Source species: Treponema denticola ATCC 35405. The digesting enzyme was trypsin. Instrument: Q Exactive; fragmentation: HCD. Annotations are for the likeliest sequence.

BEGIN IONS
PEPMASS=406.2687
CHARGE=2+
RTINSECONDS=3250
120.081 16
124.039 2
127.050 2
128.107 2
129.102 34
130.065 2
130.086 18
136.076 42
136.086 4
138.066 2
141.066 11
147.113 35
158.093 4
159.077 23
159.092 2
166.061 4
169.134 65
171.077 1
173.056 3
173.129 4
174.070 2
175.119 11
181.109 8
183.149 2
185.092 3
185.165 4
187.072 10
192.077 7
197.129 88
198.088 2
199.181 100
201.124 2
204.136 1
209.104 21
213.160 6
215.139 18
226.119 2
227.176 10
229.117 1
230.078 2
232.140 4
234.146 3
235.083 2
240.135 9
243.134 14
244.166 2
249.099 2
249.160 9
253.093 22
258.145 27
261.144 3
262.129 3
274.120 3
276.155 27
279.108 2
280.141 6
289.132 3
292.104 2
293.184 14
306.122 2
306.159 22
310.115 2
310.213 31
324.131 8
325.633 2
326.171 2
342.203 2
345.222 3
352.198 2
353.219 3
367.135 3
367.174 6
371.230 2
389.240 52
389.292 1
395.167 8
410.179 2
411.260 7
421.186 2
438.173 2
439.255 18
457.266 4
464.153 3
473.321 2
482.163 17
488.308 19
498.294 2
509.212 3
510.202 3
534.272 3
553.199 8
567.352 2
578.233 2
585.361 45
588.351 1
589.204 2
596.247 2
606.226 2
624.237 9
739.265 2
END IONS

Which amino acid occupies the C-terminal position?
Lysine (K)

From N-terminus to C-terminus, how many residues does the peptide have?
The peptide is 7 residues long.

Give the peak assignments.
147.113 is y1 +K; 276.155 is y2 +E; 389.240 is y3 +L; 488.308 is y4 +V; 585.361 is y5 +P; 293.184 is y5++; 227.176 is b2 +II; 129.102 is y1-H2O; 130.086 is y1-NH3; 258.145 is y2-H2O; 371.230 is y3-H2O; 567.352 is y5-H2O; 199.181 is a2; 310.213 is internal IPV; 342.203 is internal VLE; 439.255 is internal PVLE

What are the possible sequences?
IIPVLEK [98%]

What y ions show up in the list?
y1, y2, y3, y4 and y5.

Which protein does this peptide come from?
UDP-glucose 4-epimerase (galE, Q73LV9), residues 42 to 48.

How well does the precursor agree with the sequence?
The m/z should be 406.2680 in theory, so the error is +1.7 ppm.

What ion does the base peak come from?
Assignment for m/z 199.181: a2, i.e. the first 2 residues (II), charge 1+, minus CO.